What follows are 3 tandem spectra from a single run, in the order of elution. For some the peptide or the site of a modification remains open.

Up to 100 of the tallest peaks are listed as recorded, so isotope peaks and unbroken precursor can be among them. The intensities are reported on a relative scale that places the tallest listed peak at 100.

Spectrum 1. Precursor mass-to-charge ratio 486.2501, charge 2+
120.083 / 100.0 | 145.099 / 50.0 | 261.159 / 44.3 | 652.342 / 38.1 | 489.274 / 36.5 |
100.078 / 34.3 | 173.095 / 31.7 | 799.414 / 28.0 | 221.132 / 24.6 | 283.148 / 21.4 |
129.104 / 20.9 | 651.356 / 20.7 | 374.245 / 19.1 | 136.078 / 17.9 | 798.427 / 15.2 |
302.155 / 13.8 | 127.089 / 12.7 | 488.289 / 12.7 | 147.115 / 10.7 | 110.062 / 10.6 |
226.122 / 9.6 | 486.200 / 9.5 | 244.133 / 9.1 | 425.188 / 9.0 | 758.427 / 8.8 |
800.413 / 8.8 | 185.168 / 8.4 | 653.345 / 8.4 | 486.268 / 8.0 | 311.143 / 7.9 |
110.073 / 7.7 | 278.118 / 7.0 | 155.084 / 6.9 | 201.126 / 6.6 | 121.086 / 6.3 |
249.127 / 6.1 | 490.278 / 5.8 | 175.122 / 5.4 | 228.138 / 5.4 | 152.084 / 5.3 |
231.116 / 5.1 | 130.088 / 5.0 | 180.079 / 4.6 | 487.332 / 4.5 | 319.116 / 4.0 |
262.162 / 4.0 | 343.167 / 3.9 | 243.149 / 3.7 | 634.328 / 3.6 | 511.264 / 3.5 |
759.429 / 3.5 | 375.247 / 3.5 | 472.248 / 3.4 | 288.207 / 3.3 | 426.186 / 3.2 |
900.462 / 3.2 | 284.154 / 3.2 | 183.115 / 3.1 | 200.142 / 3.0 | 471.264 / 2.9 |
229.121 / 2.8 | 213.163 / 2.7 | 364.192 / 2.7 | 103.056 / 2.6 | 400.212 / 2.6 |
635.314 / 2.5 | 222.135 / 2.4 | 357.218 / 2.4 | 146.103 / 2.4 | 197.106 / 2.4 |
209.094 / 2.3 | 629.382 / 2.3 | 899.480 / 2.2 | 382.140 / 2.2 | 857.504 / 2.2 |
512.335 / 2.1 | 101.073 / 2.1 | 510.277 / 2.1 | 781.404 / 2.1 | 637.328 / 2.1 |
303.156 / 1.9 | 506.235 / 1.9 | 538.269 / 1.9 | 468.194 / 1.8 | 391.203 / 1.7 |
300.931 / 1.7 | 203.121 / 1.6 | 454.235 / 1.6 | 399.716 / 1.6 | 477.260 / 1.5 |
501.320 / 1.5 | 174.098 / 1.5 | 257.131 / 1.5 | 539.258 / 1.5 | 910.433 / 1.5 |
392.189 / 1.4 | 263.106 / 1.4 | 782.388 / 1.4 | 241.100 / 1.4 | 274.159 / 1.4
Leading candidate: ATFYN(deam)INK
Confidence in the match: firm
Mods: deamidation on N5
Share of listed intensity explained: 69%
Observed mass: 970.486 Da
Order not shown by the fragments: none
Fragment assignments: 120.08 (imm F); 121.09 (imm F 13C); 129.10 (y1-H2O); 130.09 (y1-NH3); 136.08 (imm Y); 145.10 (a2); 146.10 (a2 13C); 147.12 (y1); 155.08 (b2-H2O); 173.10 (b2); 174.10 (b2 13C); 200.14 (int IN-CO); 201.13 (int N(deam)I-CO); 221.13 (int TF-CO); 222.14 (int TF-CO 13C); 228.14 (int IN); 229.12 (int N(deam)I); 231.12 (int TF-H2O); 243.15 (y2-H2O); 244.13 (y2-NH3); 249.13 (int TF); 261.16 (y2); 262.16 (y2 13C); 283.15 (int FY-CO); 284.15 (int FY-CO 13C); 302.16 (b3-H2O); 303.16 (b3-H2O 13C); 311.14 (int FY); 343.17 (int N(deam)IN); 357.22 (y3-NH3); 374.25 (y3); 375.25 (y3 13C); 392.19 (int YN(deam)I); 400.21 (y6^2); 471.26 (y4-H2O); 472.25 (y4-NH3); 489.27 (y4); 490.28 (y4 13C); 506.24 (int YN(deam)IN); 539.26 (int FYN(deam)I); 635.31 (y5-NH3); 652.34 (y5); 653.35 (y5 13C); 782.39 (y6-NH3); 799.41 (y6); 800.41 (y6 13C); 900.46 (y7)

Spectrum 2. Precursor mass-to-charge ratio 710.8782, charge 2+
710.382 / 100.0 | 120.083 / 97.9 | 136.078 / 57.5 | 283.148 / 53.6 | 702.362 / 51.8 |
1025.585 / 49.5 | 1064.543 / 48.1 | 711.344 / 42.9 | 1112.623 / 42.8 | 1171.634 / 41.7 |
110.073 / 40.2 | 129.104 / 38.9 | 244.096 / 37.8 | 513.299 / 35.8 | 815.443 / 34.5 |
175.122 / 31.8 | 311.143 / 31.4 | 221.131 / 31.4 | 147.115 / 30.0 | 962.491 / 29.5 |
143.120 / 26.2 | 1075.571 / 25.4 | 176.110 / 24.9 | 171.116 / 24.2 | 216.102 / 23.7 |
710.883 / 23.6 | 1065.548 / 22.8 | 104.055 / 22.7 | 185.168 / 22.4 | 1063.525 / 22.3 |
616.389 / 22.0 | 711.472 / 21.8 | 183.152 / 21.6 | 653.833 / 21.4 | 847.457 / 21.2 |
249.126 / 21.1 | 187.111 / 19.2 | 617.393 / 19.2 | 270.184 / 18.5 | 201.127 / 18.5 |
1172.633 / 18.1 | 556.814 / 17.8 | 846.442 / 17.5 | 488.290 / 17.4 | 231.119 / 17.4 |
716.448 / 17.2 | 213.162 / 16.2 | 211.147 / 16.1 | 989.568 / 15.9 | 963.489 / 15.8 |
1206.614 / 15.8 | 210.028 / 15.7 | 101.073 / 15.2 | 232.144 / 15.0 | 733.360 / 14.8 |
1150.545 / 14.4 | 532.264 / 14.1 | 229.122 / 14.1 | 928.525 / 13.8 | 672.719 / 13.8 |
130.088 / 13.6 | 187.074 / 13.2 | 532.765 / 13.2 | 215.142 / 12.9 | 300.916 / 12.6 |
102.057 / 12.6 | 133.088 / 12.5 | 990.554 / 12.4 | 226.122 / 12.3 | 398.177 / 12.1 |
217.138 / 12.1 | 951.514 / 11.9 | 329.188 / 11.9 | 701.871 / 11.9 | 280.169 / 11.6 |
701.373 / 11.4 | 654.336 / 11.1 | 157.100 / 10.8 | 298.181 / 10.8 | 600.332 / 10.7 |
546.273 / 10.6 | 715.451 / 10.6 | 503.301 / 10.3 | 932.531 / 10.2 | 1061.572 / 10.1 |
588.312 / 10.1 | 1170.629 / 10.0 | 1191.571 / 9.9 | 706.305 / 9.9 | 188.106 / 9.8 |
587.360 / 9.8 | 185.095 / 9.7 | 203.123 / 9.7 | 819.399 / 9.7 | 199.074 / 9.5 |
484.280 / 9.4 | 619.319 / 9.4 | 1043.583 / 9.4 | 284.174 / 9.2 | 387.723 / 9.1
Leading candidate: GLVSPFIC(cam)FHDK at M+1
Confidence in the match: fair
Observed mass: 1419.742 Da (M+1 peak)
Fragment assignments: 110.07 (imm H); 120.08 (imm F); 129.10 (y1-H2O); 130.09 (y1-NH3); 143.12 (a2); 147.12 (y1); 171.12 (b2); 270.18 (b3); 532.26 (y8^2); 532.77 (y8^2 13C); 546.27 (y4); 701.37 (p-H2O^2); 701.87 (p-H2O^2 13C); 706.31 (y5); 819.40 (y6); 1063.53 (y8); 1150.55 (y9)

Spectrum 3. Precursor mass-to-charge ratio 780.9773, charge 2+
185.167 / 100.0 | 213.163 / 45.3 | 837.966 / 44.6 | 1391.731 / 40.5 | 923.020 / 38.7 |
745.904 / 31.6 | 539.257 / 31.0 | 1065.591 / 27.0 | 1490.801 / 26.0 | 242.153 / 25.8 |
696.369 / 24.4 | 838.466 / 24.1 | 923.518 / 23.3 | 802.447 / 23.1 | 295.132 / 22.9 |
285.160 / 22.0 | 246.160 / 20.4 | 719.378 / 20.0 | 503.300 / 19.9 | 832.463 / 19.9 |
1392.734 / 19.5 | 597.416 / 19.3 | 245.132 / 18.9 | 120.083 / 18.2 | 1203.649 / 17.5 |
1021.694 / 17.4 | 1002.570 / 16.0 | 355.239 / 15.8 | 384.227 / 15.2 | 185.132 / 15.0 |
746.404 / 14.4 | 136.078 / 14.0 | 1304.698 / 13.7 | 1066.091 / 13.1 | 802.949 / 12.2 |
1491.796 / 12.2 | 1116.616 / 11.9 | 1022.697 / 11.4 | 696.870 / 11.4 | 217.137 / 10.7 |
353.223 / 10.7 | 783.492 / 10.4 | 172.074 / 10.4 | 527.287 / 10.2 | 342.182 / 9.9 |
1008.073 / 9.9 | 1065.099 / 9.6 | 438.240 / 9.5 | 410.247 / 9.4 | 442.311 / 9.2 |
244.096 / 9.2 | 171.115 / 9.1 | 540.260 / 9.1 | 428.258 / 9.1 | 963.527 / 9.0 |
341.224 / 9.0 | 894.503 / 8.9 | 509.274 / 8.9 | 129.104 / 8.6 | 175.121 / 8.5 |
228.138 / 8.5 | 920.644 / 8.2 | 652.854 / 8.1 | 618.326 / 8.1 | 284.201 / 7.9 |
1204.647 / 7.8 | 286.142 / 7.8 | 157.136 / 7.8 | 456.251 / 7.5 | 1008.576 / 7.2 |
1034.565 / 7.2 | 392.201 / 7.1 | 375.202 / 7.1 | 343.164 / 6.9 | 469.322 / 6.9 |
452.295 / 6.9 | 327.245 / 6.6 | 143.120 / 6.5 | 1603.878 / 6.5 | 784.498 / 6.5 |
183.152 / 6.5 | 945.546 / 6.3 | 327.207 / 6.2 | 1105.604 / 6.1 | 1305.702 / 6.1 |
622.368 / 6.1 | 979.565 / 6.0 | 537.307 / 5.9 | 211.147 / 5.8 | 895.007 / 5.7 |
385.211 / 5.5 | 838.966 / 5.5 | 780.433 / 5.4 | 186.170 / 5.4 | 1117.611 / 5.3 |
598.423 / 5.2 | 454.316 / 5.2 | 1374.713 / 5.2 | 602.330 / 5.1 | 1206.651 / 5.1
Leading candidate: KKQIVPIITPFFE at M+1
Confidence in the match: tentative
Observed mass: 1559.940 Da (M+1 peak)
Fragment assignments: 120.08 (imm F); 295.13 (y2); 539.26 (y4); 540.26 (y4 13C); 597.42 (b5); 598.42 (b5 13C); 920.64 (b8); 963.53 (y8); 1021.69 (b9); 1022.70 (b9 13C)

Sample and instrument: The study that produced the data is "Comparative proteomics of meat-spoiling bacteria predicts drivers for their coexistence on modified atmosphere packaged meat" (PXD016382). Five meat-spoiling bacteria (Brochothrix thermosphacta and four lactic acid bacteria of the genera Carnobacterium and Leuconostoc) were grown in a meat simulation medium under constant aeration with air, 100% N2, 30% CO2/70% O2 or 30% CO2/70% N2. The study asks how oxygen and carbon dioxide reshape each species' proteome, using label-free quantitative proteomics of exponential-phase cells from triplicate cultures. The sample: material: bacterial cells; medium: meat simulation medium; time: exponential growth phase. The protease here was trypsin. Recorded with HCD fragmentation (instrument: Q Exactive HF-X).